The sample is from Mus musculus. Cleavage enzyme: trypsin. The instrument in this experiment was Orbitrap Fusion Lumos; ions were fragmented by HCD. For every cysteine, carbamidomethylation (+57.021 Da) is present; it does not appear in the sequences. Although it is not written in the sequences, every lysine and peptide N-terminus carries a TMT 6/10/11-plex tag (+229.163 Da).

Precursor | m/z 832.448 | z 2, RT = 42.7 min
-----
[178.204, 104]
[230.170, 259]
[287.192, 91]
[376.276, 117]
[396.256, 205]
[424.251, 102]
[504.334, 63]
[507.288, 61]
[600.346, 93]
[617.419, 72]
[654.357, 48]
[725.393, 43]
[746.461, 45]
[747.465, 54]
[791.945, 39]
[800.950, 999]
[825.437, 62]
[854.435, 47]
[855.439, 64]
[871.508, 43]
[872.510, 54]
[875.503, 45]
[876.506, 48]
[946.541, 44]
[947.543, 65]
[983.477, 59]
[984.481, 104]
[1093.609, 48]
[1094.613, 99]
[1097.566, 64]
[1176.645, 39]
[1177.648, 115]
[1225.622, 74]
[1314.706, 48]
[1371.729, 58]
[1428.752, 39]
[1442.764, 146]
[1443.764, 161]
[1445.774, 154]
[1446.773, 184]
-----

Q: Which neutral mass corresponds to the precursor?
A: Mass (neutral) 1662.881 Da, computed as (m/z − 1.00728) × 2.

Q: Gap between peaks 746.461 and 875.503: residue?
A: The step is 129.042; glutamate (E) has residue mass 129.043 and matches it.

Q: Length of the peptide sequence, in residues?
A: Its length is 10 residues.

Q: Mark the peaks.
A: 376.276 [y1+], 504.334 [y2+], 617.419 [y3+], 746.461 [y4+], 875.503 [y5+], 946.541 [y6+], 1093.609 [y7+], 287.192 [b1+], 424.251 [b2+], 1176.645 [y8-CH4SO+], 507.288 [b3-CH4SO+], 654.357 [b4-CH4SO+], 725.393 [b5-CH4SO+], 854.435 [b6-CH4SO+], 983.477 [b7-CH4SO+], 396.256 [a2+], 230.170 [whole tag], 876.506 [y5+ 13C]

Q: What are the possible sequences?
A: {"GHM(ox)FAEELQK": "near certain, 99%"}

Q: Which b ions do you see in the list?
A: b1 and b2.